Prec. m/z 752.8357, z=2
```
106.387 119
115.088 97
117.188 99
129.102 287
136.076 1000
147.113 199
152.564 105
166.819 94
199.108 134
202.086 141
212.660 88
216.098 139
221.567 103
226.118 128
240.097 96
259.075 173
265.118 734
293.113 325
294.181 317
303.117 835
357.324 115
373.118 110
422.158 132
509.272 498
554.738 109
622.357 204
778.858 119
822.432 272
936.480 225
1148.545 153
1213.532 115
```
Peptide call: YEEM(ox)NAEISQFK
Estimated confidence: 0.99
Molecular formula: C65H97N15O24S
Theoretical neutral mass: 1503.6552 Da
Precursor mass error: +1.1 ppm
Bond coverage: 8 of 11
Protein match: Guanylate-binding protein 6 (GBP6, Q6ZN66)
Position in protein: 568-579
Protein's organism: Homo sapiens
Explained peaks:
* 147.113 = y1
* 294.181 = y2
* 509.272 = y4
* 622.357 = y5
* 822.432 = y7
* 936.480 = y8
* 293.113 = b2
* 422.158 = b3
* 129.102 = y1-H2O
* 265.118 = a2
* 216.098 = internal-SQ
* 136.076 = imm Y

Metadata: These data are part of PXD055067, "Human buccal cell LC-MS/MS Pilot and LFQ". Species: Homo sapiens. Conditions of this sample: material: buccal epithelial cells; clinical group: healthy control. The proteins were cleaved with trypsin. For these measurements the instrument was Q Exactive HF-X and fragmentation was done by HCD.